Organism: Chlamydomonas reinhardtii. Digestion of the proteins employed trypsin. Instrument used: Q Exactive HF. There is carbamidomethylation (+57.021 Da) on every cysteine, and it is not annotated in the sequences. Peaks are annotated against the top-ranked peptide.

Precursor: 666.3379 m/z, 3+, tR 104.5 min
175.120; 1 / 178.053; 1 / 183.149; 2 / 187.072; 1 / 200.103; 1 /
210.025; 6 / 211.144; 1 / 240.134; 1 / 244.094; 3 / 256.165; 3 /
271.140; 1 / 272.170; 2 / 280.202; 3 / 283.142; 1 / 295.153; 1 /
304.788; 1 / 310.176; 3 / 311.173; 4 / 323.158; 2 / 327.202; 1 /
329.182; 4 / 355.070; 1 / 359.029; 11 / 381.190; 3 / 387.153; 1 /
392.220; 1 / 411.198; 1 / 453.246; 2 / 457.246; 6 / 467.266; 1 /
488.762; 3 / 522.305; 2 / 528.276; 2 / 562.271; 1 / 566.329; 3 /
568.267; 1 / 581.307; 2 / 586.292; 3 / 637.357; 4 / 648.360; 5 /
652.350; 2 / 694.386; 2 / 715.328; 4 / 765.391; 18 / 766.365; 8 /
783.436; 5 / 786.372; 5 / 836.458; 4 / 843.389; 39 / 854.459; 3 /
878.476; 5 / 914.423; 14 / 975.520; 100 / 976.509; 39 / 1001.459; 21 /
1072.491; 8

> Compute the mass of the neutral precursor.
Evaluating 3 × (m/z − 1.00728) gives 1995.992 Da.

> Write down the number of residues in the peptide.
22 residues long.

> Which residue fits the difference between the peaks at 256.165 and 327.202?
gap=71.037; residue=alanine (A); residue mass=71.037

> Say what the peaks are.
y2 +YK at 310.176, y3 +F at 457.246, y4 +E at 586.292, y5 +E at 715.328, y6 +A at 786.372, y7 +G at 843.389, y8 +A at 914.423, y9 +S at 1001.459, y10 +A at 1072.491, b3 +AAL at 256.165, b4 +A at 327.202, b10 at 783.436, y4-H2O at 568.267, b6-H2O at 467.266, b7-H2O at 566.329, b8-H2O at 637.357, b11-H2O at 836.458, int AAG at 200.103, int AAGA at 271.140, int AGTV at 329.182, int GAEE at 387.153

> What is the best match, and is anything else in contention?
AALAGTVAAGAAASAGAEEFYK
Estimated confidence: 0.99